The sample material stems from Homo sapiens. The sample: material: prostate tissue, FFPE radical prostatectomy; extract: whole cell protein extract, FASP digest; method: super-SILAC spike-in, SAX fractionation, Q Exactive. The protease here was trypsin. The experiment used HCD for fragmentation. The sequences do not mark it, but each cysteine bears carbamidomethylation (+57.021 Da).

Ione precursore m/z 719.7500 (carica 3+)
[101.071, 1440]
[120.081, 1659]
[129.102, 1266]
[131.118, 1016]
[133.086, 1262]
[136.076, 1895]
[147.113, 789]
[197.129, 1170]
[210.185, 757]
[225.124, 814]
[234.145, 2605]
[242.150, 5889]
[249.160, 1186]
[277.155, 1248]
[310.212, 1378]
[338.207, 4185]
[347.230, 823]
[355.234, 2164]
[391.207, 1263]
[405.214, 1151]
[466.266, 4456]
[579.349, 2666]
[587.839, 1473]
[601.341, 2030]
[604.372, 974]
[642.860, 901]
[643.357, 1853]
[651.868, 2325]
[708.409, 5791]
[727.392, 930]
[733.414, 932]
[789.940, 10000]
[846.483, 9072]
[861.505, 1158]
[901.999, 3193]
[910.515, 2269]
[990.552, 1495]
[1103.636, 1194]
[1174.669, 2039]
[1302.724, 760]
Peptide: (-17.03)-QLLQLYLQALEKEGSLLSK, confident
PTMs: cyclisation to pyroglutamate on the N-terminus
Theoretical neutral mass: 2156.2093 Da
Mass error: +8.8 ppm
Intensity explained: 90%
Source protein: DNA fragmentation factor subunit alpha (DFFA, O00273)
Organism: Homo sapiens
Measured neutral mass: 2156.228 Da
Residues whose order the peaks leave open: Q1-L2, G14-L16
Peak assignments: 101.071 -> Q immonium, 129.102 -> y1-H2O, 136.076 -> Y immonium, 147.113 -> y1, 197.129 -> a2, 225.124 -> b2, 234.145 -> y2, 242.150 -> internal-LQ, 249.160 -> internal-LY-CO, 277.155 -> internal-LY, 310.212 -> a3, 338.207 -> b3, 347.230 -> y3, 355.234 -> internal-LLQ, 405.214 -> internal-QLY, 466.266 -> b4, 579.349 -> b5, 587.839 -> y11²⁺, 604.372 -> y6, 642.860 -> y12-H2O²⁺, 643.357 -> y12-NH3²⁺, 651.868 -> y12²⁺, 708.409 -> y13²⁺, 733.414 -> y7, 789.940 -> y14²⁺, 846.483 -> y15²⁺, 861.505 -> y8, 901.999 -> y16-NH3²⁺, 910.515 -> y16²⁺, 990.552 -> y9, 1103.636 -> y10, 1174.669 -> y11, 1302.724 -> y12